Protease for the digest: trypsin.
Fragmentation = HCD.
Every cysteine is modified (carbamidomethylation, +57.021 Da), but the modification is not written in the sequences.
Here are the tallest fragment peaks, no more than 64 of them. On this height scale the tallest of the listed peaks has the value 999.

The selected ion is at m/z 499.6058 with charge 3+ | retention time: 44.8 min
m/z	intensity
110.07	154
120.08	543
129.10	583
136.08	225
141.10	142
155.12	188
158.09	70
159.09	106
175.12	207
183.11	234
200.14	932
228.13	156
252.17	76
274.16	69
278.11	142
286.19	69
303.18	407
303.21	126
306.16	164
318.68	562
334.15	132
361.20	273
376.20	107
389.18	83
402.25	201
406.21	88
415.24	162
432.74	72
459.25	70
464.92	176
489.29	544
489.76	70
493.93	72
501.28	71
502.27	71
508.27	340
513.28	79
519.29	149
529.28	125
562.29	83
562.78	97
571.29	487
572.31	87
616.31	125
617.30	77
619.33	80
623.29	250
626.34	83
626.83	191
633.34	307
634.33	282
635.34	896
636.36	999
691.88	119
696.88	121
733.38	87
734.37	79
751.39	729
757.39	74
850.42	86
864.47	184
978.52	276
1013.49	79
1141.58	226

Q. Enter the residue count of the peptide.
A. Residues: 11.

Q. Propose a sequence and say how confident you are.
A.
- NIKYNLDFWRK: 99%

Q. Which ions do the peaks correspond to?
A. {"303.21": "y2", "489.29": "y3", "636.36": "y4", "318.68": "y4²⁺", "751.39": "y5", "376.20": "y5²⁺", "864.47": "y6", "432.74": "y6²⁺", "978.52": "y7", "489.76": "y7²⁺", "1141.58": "y8", "571.29": "y8²⁺", "635.34": "y9²⁺", "691.88": "y10²⁺", "228.13": "b2", "519.29": "b4", "633.34": "b5", "129.10": "y1-H2O", "286.19": "y2-NH3", "619.33": "y4-NH3", "733.38": "y5-H2O", "562.29": "y8-H2O²⁺", "562.78": "y8-NH3²⁺", "626.34": "y9-H2O²⁺", "626.83": "y9-NH3²⁺", "501.28": "b4-H2O", "502.27": "b4-NH3", "616.31": "b5-NH3", "200.14": "a2", "493.93": "parent-NH3³⁺", "278.11": "YN internal", "406.21": "KYN internal", "120.08": "immonium F", "136.08": "immonium Y", "159.09": "immonium W"}